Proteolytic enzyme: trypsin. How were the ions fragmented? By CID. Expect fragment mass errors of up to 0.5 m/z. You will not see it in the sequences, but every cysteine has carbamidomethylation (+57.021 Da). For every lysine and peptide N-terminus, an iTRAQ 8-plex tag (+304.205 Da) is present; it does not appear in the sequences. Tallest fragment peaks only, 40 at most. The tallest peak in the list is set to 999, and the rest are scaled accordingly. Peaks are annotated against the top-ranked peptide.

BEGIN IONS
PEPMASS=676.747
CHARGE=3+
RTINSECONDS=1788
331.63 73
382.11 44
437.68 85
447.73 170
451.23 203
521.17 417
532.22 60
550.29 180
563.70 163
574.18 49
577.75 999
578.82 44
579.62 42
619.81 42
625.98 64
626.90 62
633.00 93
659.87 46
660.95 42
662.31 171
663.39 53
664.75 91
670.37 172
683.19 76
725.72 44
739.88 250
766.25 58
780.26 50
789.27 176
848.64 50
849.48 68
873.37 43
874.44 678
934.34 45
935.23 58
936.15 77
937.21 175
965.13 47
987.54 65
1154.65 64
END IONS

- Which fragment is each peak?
  - 451.23: y1 +K
- 550.29: y2 +V
- 874.44: y5 +PNI
- 437.68: y5(2+)
- 987.54: y6 +L
- 532.22: b2 +NI
- 766.25: b4 +PH
- 447.73: b5(2+) +Q
- 521.17: b6(2+) +F
- 1154.65: b7 +L
- 577.75: b7(2+)
- 739.88: b10(2+) +PNI
- 789.27: b11(2+) +V

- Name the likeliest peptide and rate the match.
  NIPHQFLPNIVK 99%